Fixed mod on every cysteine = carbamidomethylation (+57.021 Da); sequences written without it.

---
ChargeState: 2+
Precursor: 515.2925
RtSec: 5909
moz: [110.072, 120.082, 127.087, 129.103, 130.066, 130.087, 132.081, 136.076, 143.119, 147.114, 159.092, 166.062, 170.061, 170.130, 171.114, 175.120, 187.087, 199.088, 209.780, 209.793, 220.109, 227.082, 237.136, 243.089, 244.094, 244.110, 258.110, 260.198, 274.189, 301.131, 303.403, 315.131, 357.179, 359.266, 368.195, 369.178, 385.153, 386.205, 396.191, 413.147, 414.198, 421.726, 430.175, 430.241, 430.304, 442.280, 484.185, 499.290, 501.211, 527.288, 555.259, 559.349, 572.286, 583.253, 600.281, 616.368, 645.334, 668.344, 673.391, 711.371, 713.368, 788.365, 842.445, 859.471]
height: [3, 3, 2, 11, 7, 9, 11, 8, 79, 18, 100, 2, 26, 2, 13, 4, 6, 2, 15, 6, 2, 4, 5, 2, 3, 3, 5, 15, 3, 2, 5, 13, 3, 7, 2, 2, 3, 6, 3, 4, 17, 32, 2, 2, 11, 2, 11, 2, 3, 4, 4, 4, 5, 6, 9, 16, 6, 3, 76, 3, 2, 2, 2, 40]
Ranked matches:
#1 GIWGGEAVIK - 99%
PTMs: none; Formula: C48H76N12O13; Share of listed intensity explained: 70%; Bond coverage: 8 of 9; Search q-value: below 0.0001; Observed mass: 1028.570 Da; Order not fixed by the main ion series: G1-I2
Fragment annotation:
y1-H2O+ 129.103
y1-NH3+ 130.087
a2+ 143.119
y1+ 147.114
W immonium 159.092
b2+ 171.114
GGE internal 244.094
WG internal 244.110
GEA internal 258.110
y2+ 260.198
WGG internal 301.131
GGEA internal 315.131
GEAV internal 357.179
y3+ 359.266
y8-NH3++ 421.726
WGGE internal 430.175
y8++ 430.241
y4+ 430.304
y5+ 559.349
a6+ 572.286
b6+ 600.281
y6+ 616.368
y7+ 673.391
y8-NH3+ 842.445
y8+ 859.471

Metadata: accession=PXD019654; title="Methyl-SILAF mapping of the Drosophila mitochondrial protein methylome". Organism of origin: Drosophila melanogaster. The proteins had been digested by trypsin. The fragments were produced by HCD.